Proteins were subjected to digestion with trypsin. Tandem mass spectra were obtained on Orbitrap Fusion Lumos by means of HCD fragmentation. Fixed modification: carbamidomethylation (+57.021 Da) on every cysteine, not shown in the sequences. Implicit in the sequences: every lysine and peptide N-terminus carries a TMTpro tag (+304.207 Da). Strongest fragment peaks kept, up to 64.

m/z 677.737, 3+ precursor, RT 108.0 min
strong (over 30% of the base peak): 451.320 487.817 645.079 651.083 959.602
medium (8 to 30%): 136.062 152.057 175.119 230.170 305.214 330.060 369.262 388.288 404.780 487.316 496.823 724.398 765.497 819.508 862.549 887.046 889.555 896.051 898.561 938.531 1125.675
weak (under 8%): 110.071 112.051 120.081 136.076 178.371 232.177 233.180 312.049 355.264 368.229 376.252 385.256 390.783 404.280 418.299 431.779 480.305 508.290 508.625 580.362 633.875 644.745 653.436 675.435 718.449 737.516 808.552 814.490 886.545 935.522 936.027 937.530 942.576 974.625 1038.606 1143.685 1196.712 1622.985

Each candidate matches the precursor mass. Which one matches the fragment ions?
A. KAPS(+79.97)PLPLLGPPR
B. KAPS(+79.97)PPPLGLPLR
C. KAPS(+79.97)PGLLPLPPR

B, that is, KAPS(+79.97)PPPLGLPLR. Matching b and y ions: 9 for A, 11 for B and 9 for C.

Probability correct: 99%
Peak annotations: y(1) at 175.119, cleaved tag at 305.214, y(3)-NH3 at 368.229, b(1)^2+ at 369.262, y(3) at 385.256, b(2)^2+ at 404.780, y(8)^2+ at 431.779, y(9)^2+ at 480.305, b(4)-H3PO4^2+ at 487.817, prec-H3PO4^3+ at 645.079, b(9)-H3PO4^2+ at 718.449, b(1) at 737.516, y(7) at 765.497, b(2) at 808.552, y(8) at 862.549, y(9)-NH3 at 942.576, y(9) at 959.602, b(4)-H3PO4 at 974.625, y(11)-H3PO4 at 1125.675, y(12)-H3PO4 at 1196.712